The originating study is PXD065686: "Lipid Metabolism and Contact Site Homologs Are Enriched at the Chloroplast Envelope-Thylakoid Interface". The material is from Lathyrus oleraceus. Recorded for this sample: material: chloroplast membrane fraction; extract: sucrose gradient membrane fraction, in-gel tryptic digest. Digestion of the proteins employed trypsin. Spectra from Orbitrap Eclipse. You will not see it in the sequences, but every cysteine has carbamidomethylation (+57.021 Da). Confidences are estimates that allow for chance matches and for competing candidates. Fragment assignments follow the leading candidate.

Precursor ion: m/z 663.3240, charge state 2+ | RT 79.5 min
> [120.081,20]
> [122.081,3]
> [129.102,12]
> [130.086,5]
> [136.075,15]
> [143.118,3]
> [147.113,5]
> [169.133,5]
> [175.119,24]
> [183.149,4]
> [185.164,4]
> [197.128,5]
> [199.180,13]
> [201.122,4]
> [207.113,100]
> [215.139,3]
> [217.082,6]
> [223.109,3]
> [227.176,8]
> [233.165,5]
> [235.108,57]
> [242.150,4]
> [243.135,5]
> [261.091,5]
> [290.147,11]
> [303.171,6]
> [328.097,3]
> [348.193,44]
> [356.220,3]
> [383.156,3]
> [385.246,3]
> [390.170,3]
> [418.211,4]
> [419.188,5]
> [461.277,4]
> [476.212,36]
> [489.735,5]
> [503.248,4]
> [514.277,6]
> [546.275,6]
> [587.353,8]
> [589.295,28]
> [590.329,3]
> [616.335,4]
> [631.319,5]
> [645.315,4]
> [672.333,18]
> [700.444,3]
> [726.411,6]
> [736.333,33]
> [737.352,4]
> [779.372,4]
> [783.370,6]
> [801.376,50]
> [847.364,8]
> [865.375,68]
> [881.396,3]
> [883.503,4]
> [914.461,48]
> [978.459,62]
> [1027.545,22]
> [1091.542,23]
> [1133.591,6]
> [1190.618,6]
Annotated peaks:
mz,ion
120.081,immonium F
175.119,y1
199.180,internal LL-28
207.113,a2
215.139,internal LE-28
227.176,internal LL
235.108,b2
243.135,internal LE
290.147,y2
348.193,b3
356.220,internal LLE
390.170,internal LEM[Oxidation]
419.188,y3
461.277,b4
476.212,y4
489.735,y8^2
514.277,y9-64^2
546.275,y9^2
589.295,y5
672.333,y6-64
736.333,y6
737.352,b6
801.376,y7-64
847.364,y7-18
865.375,y7
914.461,y8-64
978.459,y8
1027.545,y9-64
1091.542,y9
What it could be: {"SFLLEM[Oxidation]LGEDR": 0.99}
Mods: oxidation on M6 | Molecular formula: C57H92N14O20S | Theoretical neutral mass: 1324.6333 Da | Error: +0.1 ppm | Intensity explained: 80% | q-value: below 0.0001 | Protein match: peptidylprolyl isomerase (KIW84_075608, A0A9D5A039) | Location: 141-151 | Precursor neutral mass: 1324.633 Da | Order not shown by the fragments: S1-F2